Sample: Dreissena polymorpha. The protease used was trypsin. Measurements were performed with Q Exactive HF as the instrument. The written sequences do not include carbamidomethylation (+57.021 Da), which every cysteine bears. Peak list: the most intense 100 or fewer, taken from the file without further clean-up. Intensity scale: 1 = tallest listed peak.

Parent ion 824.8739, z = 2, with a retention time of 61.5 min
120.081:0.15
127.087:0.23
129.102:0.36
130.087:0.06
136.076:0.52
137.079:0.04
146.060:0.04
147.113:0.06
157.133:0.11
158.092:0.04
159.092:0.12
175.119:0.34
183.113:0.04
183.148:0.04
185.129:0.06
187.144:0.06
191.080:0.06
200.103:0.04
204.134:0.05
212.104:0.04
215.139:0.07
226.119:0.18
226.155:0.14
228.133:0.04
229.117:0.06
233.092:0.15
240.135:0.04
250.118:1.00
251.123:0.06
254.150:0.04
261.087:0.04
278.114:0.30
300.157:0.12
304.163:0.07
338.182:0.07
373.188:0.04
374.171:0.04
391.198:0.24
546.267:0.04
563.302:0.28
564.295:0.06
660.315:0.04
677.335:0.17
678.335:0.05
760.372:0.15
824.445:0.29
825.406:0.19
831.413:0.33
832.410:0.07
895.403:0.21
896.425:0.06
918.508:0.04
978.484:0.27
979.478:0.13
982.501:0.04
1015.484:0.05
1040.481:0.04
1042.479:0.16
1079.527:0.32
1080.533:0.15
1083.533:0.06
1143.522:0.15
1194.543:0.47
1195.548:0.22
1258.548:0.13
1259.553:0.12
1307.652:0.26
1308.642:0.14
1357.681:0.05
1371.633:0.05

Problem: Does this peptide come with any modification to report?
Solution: Yes, the peptide carries oxidation on M8.

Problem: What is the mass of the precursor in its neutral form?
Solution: 1647.733 Da, where the mass equals 2 times (m/z − 1.00728).

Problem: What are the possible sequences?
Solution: NYLDTFAM[Oxidation]NPQYR (99%)

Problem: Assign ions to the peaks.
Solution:
| m/z | ion |
|---|---|
| 120.081 | immonium F |
| 136.076 | immonium Y |
| 137.079 | immonium Y M+1 |
| 158.092 | y1-NH3 |
| 175.119 | y1 |
| 212.104 | internal NP |
| 226.119 | internal PQ |
| 229.117 | internal LD |
| 250.118 | a2 |
| 251.123 | a2 M+1 |
| 261.087 | b2-NH3 |
| 278.114 | b2 |
| 338.182 | y2 |
| 373.188 | b3-H2O |
| 374.171 | b3-NH3 |
| 391.198 | b3 |
| 546.267 | y4-NH3 |
| 563.302 | y4 |
| 660.315 | y5-NH3 |
| 677.335 | y5 |
| 678.335 | y5 M+1 |
| 760.372 | y6-CH4SO |
| 831.413 | y7-CH4SO |
| 832.410 | y7-CH4SO M+1 |
| 895.403 | y7 |
| 978.484 | y8-CH4SO |
| 979.478 | y8-CH4SO M+1 |
| 1042.479 | y8 |
| 1079.527 | y9-CH4SO |
| 1080.533 | y9-CH4SO M+1 |
| 1143.522 | y9 |
| 1258.548 | y10 |
| 1259.553 | y10 M+1 |
| 1371.633 | y11 |

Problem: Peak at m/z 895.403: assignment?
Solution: The peak at m/z 895.403 belongs to y7, i.e. the last 7 residues (AMNPQYR), charge 1+.

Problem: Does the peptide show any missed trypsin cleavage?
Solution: Zero.